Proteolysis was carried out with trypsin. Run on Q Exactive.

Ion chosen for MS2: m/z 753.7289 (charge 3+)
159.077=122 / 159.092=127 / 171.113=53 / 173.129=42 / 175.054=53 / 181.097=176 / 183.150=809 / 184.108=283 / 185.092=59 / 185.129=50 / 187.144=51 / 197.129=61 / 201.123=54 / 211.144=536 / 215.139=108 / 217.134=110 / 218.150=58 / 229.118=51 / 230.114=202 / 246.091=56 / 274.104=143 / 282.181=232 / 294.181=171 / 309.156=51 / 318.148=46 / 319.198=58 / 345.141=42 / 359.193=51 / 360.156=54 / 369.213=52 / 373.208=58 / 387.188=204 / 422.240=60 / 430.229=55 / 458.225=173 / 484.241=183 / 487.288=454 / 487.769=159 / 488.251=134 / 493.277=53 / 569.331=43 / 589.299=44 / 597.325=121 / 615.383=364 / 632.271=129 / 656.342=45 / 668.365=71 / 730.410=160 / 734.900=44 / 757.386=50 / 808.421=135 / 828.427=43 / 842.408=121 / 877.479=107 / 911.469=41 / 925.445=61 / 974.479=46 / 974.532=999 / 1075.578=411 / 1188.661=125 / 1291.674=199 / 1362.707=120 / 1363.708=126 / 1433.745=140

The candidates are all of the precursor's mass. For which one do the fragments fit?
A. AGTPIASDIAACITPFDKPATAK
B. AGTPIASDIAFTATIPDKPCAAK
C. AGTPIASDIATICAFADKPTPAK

Selected: A, AGTPIASDIAACITPFDKPATAK. Looking at matched b and y ions, we get 14 for A, 4 for B and 6 for C.

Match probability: 99%
Assigned peaks: 218.150 = y2; 319.198 = y3; 487.288 = y5; 615.383 = y6; 730.410 = y7; 877.479 = y8; 974.532 = y9; 487.769 = y9 2+; 1075.578 = y10; 1188.661 = y11; 1291.674 = y12; 1362.707 = y13; 1433.745 = y14; 230.114 = b3; 201.123 = y2-NH3; 373.208 = y4-NH3; 309.156 = b4-H2O; 422.240 = b5-H2O; 493.277 = b6-H2O; 808.421 = b9-H2O; 159.077 = GT internal; 175.054 = AC internal; 183.150 = PI-CO internal; 185.129 = IA internal; 187.144 = IT-CO internal; 197.129 = IT-H2O internal; 211.144 = PI internal; 215.139 = IT internal; 229.118 = DI internal; 246.091 = AAC internal; 274.104 = ASD internal; 282.181 = PIA internal; 318.148 = CIT internal; 360.156 = PFD internal; 369.213 = GTPI internal; 387.188 = IASD internal; 484.241 = PIASD internal; 488.251 = PFDK internal; 597.325 = PIASDI internal; 656.342 = PFDKPA internal; 1363.708 = y13 iso1